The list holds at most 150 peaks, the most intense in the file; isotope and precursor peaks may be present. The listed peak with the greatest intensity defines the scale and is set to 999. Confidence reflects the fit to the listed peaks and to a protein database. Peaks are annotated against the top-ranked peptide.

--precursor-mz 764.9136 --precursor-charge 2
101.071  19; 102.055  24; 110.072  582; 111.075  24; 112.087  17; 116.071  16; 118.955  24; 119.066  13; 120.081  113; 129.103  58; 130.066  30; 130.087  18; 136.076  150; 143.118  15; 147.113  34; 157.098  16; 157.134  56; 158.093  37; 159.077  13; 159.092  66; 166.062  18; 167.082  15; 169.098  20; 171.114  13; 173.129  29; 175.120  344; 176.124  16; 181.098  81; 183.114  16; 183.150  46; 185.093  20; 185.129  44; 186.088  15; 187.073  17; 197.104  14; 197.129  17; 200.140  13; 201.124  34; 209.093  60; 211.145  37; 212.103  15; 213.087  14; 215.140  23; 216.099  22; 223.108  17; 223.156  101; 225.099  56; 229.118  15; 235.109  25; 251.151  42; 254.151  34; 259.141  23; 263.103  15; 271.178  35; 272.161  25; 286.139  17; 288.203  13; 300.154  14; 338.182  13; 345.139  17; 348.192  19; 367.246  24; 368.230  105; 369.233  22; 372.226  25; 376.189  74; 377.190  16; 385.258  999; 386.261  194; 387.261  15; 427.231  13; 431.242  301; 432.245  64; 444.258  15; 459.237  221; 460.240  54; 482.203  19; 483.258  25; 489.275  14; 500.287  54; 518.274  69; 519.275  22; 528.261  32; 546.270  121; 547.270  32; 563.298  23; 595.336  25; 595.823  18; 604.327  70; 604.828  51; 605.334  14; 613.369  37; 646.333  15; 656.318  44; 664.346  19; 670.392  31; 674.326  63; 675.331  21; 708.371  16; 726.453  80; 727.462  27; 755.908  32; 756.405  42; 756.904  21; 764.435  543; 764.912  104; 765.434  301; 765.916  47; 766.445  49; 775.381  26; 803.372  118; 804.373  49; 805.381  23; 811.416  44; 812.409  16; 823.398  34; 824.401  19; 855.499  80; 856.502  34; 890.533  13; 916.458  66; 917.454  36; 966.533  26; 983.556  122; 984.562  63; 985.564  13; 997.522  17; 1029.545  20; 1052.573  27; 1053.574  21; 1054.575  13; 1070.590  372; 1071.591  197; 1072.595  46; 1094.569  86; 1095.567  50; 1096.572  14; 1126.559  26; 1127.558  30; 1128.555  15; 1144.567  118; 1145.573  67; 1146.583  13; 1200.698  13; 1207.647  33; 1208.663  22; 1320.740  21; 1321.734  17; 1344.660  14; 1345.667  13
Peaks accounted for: Imm-Q 101.07 | Imm-E 102.06 | Imm-H 110.07 | Imm-H 13C 111.08 | Imm-R-17 112.09 | y(1)-17 158.09 | y(1) 175.12 | y(1) 13C 176.12 | a(2) 181.10 | internal PL-28 183.15 | internal DP-28 185.09 | internal HS-28 197.10 | internal LD-28 201.12 | b(2) 209.09 | internal PL 211.15 | internal DP 213.09 | internal SQ 216.10 | internal LH-28 223.16 | internal HS 225.10 | internal LD 229.12 | internal LH 251.15 | y(2)-17 271.18 | y(2) 288.20 | internal LHS 338.18 | internal SQE 345.14 | y(3)-18 367.25 | y(3)-17 368.23 | y(3)-17 13C 369.23 | y(3) 385.26 | y(3) 13C 386.26 | y(3) 13C2 387.26 | a(4) 431.24 | a(4) 13C 432.25 | b(4) 459.24 | b(4) 13C 460.24 | internal HSQE 482.20 | y(4)-17 483.26 | y(4) 500.29 | a(5) 518.27 | a(5) 13C 519.28 | b(5)-18 528.26 | b(5) 546.27 | b(5) 13C 547.27 | internal PLHSQ 563.30 | y(10)^2 604.33 | y(10)^2 13C 604.83 | y(10)^2 13C2 605.33 | y(5) 613.37 | a(6) 646.33 | b(6)-18 656.32 | b(6) 674.33 | b(6) 13C 675.33 | y(6) 726.45 | y(6) 13C 727.46 | prec-18^2 755.91 | prec-17^2 756.41 | prec-17^2 13C 756.90 | prec^2 764.91 | a(7) 775.38 | b(7) 803.37 | b(7) 13C 804.37 | b(7) 13C2 805.38 | y(7) 855.50 | y(7) 13C 856.50 | b(8) 916.46 | b(8) 13C 917.45 | y(8)-17 966.53 | y(8) 983.56 | y(8) 13C 984.56 | y(8) 13C2 985.56 | b(9) 1029.55 | y(9)-18 1052.57 | y(9)-18 13C 1053.57 | y(9)-18 13C2 1054.58 | y(9) 1070.59 | y(9) 13C 1071.59 | y(9) 13C2 1072.60 | b(10)-18 1126.56 | b(10)-18 13C 1127.56 | b(10)-18 13C2 1128.56 | b(10) 1144.57 | b(10) 13C 1145.57 | b(10) 13C2 1146.58 | y(10) 1207.65 | y(11) 1320.74 | y(11) 13C 1321.73
Candidate peptides:
  [Gln->pyro-Glu]-QPLHSQELLDPLR (99%)
Monoisotopic mass: 1527.8045 Da | Precursor error: +5.3 ppm | Neutral mass: 1527.813 Da

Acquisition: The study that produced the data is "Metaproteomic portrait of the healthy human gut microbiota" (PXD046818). Digestion enzyme: trypsin. The instrument in this experiment was orbitrap; ions were fragmented by HCD.